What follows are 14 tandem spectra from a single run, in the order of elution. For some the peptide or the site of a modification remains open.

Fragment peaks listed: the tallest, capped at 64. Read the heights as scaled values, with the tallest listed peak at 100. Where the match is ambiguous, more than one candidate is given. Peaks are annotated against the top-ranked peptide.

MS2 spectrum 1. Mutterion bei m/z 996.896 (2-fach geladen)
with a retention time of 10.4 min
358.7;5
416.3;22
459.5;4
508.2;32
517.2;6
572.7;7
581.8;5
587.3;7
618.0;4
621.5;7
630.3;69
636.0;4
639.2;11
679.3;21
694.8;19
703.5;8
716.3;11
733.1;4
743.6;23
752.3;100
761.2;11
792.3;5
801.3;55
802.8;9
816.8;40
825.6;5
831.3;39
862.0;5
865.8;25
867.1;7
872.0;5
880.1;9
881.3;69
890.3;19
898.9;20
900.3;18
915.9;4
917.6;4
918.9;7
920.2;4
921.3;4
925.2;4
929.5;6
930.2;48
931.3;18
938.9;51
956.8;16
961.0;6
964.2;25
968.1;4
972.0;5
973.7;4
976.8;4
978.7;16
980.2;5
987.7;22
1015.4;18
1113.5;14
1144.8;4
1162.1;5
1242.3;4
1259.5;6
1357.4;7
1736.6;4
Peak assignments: none made
Candidates, best first: none found

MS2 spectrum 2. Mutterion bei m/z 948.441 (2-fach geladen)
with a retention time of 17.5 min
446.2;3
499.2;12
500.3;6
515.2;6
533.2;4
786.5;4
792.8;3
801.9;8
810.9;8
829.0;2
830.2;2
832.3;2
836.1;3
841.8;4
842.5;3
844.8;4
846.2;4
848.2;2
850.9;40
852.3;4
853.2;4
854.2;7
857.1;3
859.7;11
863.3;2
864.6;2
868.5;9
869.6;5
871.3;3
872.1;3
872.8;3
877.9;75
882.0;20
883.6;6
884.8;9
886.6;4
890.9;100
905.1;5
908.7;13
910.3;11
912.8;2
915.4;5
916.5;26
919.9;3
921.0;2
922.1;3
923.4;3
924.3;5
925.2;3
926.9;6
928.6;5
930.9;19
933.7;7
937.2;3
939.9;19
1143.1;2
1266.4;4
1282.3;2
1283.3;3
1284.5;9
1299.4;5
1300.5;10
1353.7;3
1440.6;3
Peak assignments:
m/z 499.2: y5
m/z 1266.4: y12
m/z 446.2: b2
m/z 515.2: b3-H2O
m/z 928.6: b7-NH3
Candidates, best first:
- [+229.1629]-ESSPNSNPSTS[+79.9663]PGGIR | 40%
- [+229.1629]-ESSPNS[+79.9663]NPSTSPGGIR | 5%
- something else | 55%
The fragments leave the site open.

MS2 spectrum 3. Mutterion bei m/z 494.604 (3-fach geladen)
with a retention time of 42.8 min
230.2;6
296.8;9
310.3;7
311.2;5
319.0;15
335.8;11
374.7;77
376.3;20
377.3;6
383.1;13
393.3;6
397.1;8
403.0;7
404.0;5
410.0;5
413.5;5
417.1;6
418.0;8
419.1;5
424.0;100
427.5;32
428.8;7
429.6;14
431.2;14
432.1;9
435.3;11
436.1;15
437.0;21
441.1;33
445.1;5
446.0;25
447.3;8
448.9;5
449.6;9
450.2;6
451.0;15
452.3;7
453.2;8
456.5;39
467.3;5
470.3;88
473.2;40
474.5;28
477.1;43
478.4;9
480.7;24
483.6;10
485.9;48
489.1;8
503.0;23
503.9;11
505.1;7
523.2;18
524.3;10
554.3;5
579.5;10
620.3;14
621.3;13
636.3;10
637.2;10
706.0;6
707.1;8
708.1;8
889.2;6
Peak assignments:
m/z 376.3: y1
m/z 523.2: y2
m/z 636.3: y3
m/z 383.1: y4++
m/z 441.1: y5++
m/z 473.2: b2
m/z 424.0: b5++
m/z 377.3: y1 13C
Candidates, best first:
- [+229.1629]-DQEDEIFK[+229.1629] | 45%
- something else | 55%

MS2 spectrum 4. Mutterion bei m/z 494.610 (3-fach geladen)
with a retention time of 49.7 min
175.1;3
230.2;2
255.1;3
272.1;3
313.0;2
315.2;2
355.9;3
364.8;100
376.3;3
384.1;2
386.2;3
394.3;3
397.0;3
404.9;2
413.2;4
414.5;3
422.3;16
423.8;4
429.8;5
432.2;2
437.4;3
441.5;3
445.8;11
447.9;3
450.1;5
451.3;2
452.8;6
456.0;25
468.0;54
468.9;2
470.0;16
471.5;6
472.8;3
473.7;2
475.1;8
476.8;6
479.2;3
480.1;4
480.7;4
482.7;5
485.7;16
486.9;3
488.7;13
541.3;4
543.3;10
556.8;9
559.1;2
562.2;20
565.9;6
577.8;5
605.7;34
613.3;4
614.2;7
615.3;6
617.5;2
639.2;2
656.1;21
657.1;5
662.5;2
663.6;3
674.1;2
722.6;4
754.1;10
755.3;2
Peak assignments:
m/z 175.1: y1
m/z 272.1: y2
m/z 364.8: y4++
m/z 422.3: y5++
m/z 543.3: y7++
m/z 397.0: b1
m/z 639.2: b3
m/z 754.1: b4
m/z 541.3: b3-H3PO4
m/z 556.8: b6-H3PO4++
m/z 605.7: b6++ or b7-H3PO4++
m/z 488.7: prec-H2O+++
m/z 755.3: b4 13C
Candidates, best first:
- [+229.1629]-S[+79.9663]LEDVK[+229.1629]PR | 95%

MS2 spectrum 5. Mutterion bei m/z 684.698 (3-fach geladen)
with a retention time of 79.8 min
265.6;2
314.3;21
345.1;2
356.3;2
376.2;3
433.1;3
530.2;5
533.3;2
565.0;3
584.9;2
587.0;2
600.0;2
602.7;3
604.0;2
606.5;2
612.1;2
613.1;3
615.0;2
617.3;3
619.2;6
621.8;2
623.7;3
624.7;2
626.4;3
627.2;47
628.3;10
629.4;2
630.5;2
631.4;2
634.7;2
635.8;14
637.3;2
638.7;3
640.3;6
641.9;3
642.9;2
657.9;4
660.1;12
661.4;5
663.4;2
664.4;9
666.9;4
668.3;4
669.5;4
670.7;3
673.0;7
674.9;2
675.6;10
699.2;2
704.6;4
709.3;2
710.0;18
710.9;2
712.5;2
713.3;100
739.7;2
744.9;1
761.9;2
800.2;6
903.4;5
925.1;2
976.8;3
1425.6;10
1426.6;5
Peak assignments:
m/z 376.2: y1
m/z 433.1: y2
m/z 530.2: y3
m/z 627.2: y4
m/z 314.3: y4++
m/z 668.3: y10++
m/z 1425.6: b11
m/z 713.3: b11++
m/z 619.2: y10-H3PO4++
m/z 660.1: y10-NH3++
m/z 615.0: b10-H3PO4++
m/z 664.4: b11-H3PO4++
m/z 628.3: y4 13C
m/z 1426.6: b11 13C
Candidates, best first:
- [+229.1629]-SISLSQS[+79.9663]AENVPPGK[+229.1629] | 60%
- [+229.1629]-SISLS[+79.9663]QSAENVPPGK[+229.1629] | 20%
- [+229.1629]-SIS[+79.9663]LSQSAENVPPGK[+229.1629] | 5%
The fragments leave the site open.

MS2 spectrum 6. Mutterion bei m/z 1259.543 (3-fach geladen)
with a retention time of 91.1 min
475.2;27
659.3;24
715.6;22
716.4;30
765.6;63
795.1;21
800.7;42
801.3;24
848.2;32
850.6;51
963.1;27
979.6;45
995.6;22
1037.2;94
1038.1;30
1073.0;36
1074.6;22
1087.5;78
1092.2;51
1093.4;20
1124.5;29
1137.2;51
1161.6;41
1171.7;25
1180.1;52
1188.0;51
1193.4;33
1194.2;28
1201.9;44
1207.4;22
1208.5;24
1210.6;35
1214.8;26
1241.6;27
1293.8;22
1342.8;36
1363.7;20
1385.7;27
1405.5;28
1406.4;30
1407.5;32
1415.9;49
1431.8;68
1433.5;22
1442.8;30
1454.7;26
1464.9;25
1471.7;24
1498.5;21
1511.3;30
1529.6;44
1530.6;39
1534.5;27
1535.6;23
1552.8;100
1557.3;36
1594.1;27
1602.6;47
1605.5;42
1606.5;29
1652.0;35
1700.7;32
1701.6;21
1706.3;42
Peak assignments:
m/z 1431.8: y11
m/z 716.4: y11++
m/z 800.7: y20+++
m/z 1208.5: b8
m/z 1342.8: y24-H3PO4++
m/z 1124.5: b19-H3PO4++
m/z 995.6: b17-H3PO4++ or b6
Candidates, best first:
- [+229.1629]-NET[+79.9663]VELNVGLEDGYSSAEES[+79.9663]DESLDRLTC[+57.0215]R | 20%
- [+229.1629]-NET[+79.9663]VELNVGLEDGYSSAEESDES[+79.9663]LDRLTC[+57.0215]R | 15%
- [+229.1629]-NET[+79.9663]VELNVGLEDGYSSAEESDESLDRLT[+79.9663]C[+57.0215]R | 5%
- [+229.1629]-NET[+79.9663]VELNVGLEDGYS[+79.9663]SAEESDESLDRLTC[+57.0215]R | 5%
- something else | 55%
The fragments leave the site open.

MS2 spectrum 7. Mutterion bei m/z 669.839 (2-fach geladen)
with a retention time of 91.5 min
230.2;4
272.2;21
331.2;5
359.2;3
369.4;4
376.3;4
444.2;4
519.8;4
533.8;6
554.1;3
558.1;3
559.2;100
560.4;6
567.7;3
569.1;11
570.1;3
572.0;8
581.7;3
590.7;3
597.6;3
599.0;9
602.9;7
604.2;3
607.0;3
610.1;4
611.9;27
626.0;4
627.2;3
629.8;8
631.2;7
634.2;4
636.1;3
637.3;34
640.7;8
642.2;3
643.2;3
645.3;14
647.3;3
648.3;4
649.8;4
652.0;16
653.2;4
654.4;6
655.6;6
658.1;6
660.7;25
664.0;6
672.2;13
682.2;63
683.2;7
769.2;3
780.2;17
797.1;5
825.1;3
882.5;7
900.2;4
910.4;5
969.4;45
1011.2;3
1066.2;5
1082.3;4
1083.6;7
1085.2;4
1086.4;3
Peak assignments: none made
Candidates, best first: unidentified

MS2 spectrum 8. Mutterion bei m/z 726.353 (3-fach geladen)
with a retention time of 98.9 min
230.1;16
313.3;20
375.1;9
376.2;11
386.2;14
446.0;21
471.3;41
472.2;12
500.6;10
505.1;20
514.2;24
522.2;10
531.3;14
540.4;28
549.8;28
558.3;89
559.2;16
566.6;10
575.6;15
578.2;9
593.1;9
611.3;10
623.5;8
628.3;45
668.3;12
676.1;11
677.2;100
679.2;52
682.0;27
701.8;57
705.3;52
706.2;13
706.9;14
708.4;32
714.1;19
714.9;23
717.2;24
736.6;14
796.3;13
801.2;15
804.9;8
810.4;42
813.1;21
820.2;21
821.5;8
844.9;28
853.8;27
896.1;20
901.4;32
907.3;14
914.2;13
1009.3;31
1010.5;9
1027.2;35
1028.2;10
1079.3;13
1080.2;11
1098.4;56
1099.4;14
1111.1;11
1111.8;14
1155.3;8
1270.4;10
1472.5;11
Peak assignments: none made
Candidates, best first: no confident match

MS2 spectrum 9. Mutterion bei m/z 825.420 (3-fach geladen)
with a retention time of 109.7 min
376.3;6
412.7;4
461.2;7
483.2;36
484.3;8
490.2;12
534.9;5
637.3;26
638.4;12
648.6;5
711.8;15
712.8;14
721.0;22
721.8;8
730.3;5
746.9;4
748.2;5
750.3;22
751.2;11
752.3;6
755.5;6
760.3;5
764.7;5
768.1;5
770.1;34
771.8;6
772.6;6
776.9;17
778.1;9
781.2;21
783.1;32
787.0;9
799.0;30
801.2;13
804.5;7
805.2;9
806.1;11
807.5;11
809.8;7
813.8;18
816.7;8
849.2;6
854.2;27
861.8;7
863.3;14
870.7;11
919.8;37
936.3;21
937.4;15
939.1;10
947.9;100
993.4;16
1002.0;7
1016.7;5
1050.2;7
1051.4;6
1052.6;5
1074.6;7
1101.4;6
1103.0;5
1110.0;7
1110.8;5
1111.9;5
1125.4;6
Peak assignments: none made
Candidates, best first: none found

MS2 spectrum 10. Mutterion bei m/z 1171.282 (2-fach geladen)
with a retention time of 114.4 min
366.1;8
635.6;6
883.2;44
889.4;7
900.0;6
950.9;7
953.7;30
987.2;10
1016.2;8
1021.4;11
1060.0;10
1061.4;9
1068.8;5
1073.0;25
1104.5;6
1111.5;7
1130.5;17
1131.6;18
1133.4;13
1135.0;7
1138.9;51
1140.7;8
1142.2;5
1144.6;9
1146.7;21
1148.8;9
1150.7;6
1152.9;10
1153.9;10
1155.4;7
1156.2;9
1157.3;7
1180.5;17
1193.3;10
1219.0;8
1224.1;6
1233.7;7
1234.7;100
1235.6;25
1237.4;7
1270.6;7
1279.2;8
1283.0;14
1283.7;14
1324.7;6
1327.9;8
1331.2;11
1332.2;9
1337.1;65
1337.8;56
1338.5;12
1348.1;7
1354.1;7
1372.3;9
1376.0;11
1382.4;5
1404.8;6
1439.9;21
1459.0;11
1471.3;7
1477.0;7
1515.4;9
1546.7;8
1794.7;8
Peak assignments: none made
Candidates, best first: unidentified

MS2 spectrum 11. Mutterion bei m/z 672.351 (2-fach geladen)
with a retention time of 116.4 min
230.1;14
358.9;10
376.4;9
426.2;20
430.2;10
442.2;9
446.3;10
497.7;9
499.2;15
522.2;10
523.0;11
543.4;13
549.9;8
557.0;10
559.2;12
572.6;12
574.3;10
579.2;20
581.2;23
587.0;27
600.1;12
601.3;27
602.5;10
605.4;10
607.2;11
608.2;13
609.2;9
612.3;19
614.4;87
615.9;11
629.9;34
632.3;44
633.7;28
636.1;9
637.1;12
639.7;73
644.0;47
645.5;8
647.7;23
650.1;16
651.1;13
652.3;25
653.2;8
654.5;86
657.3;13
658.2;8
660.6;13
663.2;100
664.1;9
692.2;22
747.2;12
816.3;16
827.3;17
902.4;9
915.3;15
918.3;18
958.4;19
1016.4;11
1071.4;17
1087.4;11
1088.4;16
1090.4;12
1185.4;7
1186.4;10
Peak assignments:
m/z 747.2: y6
m/z 430.2: b2
m/z 816.3: y7-H3PO4
m/z 499.2: b3-H3PO4
m/z 579.2: b3-H2O
m/z 612.3: b4-H3PO4
m/z 958.4: b7-H3PO4
m/z 663.2: prec-H2O++
Candidates, best first:
- [+229.1629]-TVS[+79.9663]LSQMLR | 70%
- [+229.1629]-TVSLS[+79.9663]QMLR | 15%
- something else | 15%
The fragments leave the site open.

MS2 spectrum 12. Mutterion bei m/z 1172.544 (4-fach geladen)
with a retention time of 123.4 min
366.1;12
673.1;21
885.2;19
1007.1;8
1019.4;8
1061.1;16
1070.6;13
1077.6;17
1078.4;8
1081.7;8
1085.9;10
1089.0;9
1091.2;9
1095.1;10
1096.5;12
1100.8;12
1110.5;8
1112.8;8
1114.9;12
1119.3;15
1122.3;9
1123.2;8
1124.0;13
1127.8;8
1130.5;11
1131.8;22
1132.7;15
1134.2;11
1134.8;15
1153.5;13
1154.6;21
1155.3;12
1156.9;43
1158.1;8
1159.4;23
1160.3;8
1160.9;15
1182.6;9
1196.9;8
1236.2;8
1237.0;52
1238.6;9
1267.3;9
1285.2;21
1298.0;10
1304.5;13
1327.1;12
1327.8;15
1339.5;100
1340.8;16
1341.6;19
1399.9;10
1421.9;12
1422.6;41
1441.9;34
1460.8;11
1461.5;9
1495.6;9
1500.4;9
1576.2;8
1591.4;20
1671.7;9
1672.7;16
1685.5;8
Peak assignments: none made
Candidates, best first: no peptide assigned

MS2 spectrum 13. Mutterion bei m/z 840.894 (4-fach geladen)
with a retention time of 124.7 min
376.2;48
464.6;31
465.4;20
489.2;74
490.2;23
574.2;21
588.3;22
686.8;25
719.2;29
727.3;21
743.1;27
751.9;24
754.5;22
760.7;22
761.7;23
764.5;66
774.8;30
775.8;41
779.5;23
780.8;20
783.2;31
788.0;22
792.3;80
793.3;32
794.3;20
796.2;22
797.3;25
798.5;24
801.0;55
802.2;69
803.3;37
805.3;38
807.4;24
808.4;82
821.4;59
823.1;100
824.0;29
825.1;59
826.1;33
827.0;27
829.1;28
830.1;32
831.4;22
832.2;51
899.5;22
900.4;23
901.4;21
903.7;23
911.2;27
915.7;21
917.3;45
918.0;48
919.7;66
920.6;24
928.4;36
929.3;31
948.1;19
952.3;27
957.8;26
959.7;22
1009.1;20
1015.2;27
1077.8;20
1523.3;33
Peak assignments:
m/z 376.2: y1
m/z 489.2: y2
m/z 588.3: y3
m/z 831.4: y5
m/z 928.4: y6
m/z 464.6: y6++
m/z 764.5: y11++
m/z 919.7: y14++
m/z 917.3: b14++
m/z 1015.2: b7-NH3
m/z 761.7: b12-H3PO4++ or b11++
m/z 490.2: y2 13C
Candidates, best first:
- [+229.1629]-AS[+79.9663]GDYDNDC[+57.0215]TNPITPLC[+57.0215]TQPDQVIK[+229.1629] | 45%
- [+229.1629]-ASGDY[+79.9663]DNDC[+57.0215]TNPITPLC[+57.0215]TQPDQVIK[+229.1629] | 25%
- [+229.1629]-ASGDYDNDC[+57.0215]TNPIT[+79.9663]PLC[+57.0215]TQPDQVIK[+229.1629] | 10%
- [+229.1629]-ASGDYDNDC[+57.0215]T[+79.9663]NPITPLC[+57.0215]TQPDQVIK[+229.1629] | 5%
The fragments leave the site open.

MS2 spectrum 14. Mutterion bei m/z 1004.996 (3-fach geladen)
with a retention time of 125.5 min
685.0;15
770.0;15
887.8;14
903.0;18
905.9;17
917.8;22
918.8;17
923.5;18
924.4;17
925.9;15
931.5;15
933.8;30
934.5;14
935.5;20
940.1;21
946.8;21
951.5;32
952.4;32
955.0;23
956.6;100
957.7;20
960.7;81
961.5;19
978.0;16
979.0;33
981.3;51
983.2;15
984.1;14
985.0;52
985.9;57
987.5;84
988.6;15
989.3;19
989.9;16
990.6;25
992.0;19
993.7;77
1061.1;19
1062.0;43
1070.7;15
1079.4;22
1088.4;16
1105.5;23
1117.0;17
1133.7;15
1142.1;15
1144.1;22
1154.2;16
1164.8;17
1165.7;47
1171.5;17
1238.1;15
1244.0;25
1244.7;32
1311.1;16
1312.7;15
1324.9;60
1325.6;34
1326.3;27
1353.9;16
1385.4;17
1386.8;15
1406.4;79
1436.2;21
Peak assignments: none made
Candidates, best first: unidentified

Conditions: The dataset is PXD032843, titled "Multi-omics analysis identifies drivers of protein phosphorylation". Species sampled: Mus musculus. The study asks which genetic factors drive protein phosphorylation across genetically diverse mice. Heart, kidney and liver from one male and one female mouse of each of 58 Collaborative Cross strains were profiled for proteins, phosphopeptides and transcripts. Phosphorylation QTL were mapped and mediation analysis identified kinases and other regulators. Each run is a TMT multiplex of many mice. Sample conditions: strain: Collaborative Cross strains (mixed in multiplex); material: liver; treatment: fasted 6 hours; extract: Fe-NTA phosphopeptide enrichment; multiplexed samples: male and female mice of 58 Collaborative Cross strains plus pooled reference. Digest: trypsin. Peptide fragmentation: CID. Fragment m/z values are accurate only to about 0.5.